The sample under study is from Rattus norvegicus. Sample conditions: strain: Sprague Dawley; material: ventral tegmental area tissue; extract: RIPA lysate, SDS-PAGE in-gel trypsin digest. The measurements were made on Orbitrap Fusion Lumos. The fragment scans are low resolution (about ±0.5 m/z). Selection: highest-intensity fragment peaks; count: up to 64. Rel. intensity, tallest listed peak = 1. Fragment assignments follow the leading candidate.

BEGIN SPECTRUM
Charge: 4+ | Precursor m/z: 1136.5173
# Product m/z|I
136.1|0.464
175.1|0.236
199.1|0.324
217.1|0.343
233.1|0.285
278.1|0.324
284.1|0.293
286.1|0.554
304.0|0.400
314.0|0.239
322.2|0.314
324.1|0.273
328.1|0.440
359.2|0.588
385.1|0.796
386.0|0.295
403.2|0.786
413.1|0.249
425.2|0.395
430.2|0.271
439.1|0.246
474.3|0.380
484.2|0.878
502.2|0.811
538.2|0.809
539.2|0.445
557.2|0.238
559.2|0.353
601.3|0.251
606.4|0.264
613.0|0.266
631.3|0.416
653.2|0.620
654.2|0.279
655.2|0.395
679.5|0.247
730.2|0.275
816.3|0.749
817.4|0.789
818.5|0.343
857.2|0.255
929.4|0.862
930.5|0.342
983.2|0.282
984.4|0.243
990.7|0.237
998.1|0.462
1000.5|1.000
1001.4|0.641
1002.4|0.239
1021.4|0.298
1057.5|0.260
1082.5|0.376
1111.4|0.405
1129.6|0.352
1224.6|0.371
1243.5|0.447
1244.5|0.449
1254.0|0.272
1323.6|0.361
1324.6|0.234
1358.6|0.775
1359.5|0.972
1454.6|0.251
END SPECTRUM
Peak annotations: none made
Top hit: unassigned